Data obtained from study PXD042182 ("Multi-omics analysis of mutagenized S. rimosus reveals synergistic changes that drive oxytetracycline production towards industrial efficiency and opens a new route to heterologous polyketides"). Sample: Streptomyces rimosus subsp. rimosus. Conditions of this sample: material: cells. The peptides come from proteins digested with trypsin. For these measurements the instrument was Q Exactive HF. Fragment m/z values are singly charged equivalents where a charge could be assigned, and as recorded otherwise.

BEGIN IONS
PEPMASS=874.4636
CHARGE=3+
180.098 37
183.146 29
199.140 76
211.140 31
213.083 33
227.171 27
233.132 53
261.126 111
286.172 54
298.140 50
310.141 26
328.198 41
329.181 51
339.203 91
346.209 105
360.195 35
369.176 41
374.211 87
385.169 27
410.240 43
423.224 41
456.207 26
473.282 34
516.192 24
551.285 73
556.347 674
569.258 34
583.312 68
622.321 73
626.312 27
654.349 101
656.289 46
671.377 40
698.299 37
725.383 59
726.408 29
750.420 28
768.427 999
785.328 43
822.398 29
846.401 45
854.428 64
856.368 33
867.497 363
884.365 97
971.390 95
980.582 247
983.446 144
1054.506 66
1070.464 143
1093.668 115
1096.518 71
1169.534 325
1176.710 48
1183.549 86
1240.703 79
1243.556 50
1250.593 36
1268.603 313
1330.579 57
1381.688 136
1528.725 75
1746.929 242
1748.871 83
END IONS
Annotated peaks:
346.209	y(3)
556.347	y(5)
671.377	y(6)
768.427	y(7)
867.497	y(8)
980.582	y(9)
1093.668	y(10)
1240.703	y(11)
583.312	b(6)
654.349	b(7)
725.383	b(8)
854.428	b(9)
1054.506	b(11)
1169.534	b(12)
1268.603	b(13)
1381.688	b(14)
1528.725	b(15)
328.198	y(3)-H2O
329.181	y(3)-NH3
750.420	y(7)-H2O
1176.710	y(11)-CH4SO
1250.593	b(13)-H2O
233.132	internal IM(ox)-CO
261.126	internal IM(ox)
298.140	internal PAE
310.141	internal PDP
339.203	internal PIQ
360.195	internal VIM(ox)
369.176	internal PAEA
374.211	internal IM(ox)I
410.240	internal PIQA
423.224	internal PDPI
473.282	internal VIM(ox)I
551.285	internal PDPIQ
569.258	internal PAEAAE
622.321	internal PDPIQA
Candidate sequences: {"VVSPAEAAEEADVIM(ox)ILVPDPIQAK": "99%"}
Modifications: oxidation on M15 | Chemical formula: C116H193N27O39S | Theoretical neutral mass: 2620.3670 Da | Bond coverage: 15 of 24 | Protein match: Ketol-acid reductoisomerase (NADP(+)) (ilvC, A0ABY3YYL1) | Location: 64-88 | Species: Streptomyces rimosus | Precursor neutral mass: 2620.369 Da